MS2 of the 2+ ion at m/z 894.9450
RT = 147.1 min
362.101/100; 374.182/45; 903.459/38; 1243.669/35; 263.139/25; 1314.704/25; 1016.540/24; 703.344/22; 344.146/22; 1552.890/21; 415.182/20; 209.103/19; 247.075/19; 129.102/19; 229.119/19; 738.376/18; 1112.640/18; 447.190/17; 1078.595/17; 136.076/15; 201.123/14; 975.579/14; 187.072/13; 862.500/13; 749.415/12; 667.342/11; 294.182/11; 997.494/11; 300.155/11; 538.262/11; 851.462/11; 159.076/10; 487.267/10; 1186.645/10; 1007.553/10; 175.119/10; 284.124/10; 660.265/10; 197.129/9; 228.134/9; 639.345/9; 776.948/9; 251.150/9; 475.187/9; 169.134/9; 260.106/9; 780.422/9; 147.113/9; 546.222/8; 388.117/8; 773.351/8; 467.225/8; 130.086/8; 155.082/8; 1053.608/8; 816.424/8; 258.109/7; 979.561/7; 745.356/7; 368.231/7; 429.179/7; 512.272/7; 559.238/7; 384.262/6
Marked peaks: 374.182: y3, 487.267: y4, 703.344: y6, 816.424: y7, 903.459: y8, 1016.540: y9, 1186.645: y11, 1243.669: y12, 1314.704: y13, 247.075: b2, 362.101: b3, 475.187: b4, 546.222: b5, 660.265: b7, 773.351: b8, 447.190: a4, 745.356: a8, 228.134: int GGL, 300.155: int DLA, 344.146: int DDL, 415.182: int DDLA, 467.225: int SELH
Proposed peptide: MDDLAGGLISLSELHAF
Probability: 0.99
Close rivals: none found
Modified residues: none | Precursor mass error: -0.5 ppm | From protein: Globin domain-containing protein (LOC127357144, A0A8P4KR17) | Taxon: Dicentrarchus labrax | Neutral mass: 1787.875 Da | Residues the ladder does not order: M1-D2, S12-E13, H15-F17

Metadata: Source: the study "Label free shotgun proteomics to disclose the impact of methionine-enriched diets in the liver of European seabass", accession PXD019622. The sample was obtained from Dicentrarchus labrax. Sample details: material: liver; time: 85 days of feeding. The peptides come from proteins digested with trypsin. For these measurements the instrument was Q Exactive.